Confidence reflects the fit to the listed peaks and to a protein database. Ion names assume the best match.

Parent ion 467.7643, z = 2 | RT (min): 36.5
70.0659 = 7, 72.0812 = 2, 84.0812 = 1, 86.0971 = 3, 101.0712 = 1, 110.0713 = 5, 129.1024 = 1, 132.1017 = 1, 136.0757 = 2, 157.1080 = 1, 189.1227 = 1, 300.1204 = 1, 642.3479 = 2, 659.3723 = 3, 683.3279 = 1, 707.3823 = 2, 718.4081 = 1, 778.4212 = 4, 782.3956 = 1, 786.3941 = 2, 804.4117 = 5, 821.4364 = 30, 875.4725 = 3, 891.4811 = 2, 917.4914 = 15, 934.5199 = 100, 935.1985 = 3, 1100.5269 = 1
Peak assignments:
m/z 132.10: y1
m/z 189.12: y2
m/z 707.38: y7
m/z 778.42: y8
m/z 659.37: b6
m/z 642.35: b6-NH3
m/z 786.39: b8-NH3
m/z 934.52: precursor
m/z 86.10: Imm-L/I
Proposed peptides:
  RAFAGRSGL (prob. 90%)
Mods: none
Chemical formula: C40H67N15O11
Calculated mass: 933.5144 Da
Share of listed intensity explained: 58%
Backbone bonds with an ion: 5 of 8
Measured neutral mass: 933.514 Da
Order not fixed by the main ion series: F3-R6

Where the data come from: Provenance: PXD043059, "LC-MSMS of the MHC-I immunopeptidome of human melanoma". The specimen is from Homo sapiens. Conditions of this sample: extract: MHC class I immunoprecipitated peptides. Was there a digestion step? No, the peptides were measured without protease treatment. MS/MS acquired on orbitrap.